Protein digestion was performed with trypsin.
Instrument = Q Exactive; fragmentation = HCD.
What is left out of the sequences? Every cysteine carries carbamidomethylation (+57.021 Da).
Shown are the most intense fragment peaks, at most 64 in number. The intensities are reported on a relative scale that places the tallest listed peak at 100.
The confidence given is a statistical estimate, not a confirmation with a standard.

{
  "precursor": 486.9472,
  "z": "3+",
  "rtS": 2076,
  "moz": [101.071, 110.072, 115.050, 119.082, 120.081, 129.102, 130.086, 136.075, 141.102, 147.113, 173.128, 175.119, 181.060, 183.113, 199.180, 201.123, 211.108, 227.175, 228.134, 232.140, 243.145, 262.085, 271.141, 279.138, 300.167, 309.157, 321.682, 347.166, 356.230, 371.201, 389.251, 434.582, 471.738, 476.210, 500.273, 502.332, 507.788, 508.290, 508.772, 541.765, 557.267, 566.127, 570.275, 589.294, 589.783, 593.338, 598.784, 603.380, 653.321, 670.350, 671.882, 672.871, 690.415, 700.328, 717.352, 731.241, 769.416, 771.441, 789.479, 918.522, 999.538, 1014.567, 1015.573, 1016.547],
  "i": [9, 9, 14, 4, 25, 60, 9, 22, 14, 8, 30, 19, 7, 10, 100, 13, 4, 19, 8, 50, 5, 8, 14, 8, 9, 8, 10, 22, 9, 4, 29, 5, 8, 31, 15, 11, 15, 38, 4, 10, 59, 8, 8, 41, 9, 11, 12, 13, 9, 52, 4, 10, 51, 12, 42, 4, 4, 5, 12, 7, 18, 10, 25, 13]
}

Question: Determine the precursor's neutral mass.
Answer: Neutral mass: 1457.820 Da; formula: (m/z − 1.00728) × 3.

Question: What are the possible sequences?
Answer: KQANDLVSTLK(+114.04)K
P(correct): 98%

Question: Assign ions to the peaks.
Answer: y1-H2O (129.102), b5 (557.267), b6 (670.350), y5 (690.415), y2 (389.251), b2-H2O++ (120.081), y4 (603.380), y6 (789.479), y3 (502.332), Q immonium (101.071), b6-NH3 (653.321), y1-NH3 (130.086), y1 (147.113), b5++ (279.138), b7 (769.416)

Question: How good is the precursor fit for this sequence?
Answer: With a calculated m/z of 486.9473, the error comes to -0.3 ppm.

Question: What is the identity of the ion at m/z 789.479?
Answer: Peak m/z 789.479 -> y6: the last 6 residues (VSTLKK), charge 1+.

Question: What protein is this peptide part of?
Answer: Unconventional myosin-If (Myo1f, P70248), residues 565 to 576.

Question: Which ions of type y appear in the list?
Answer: y1, y2, y3, y4, y5 and y6.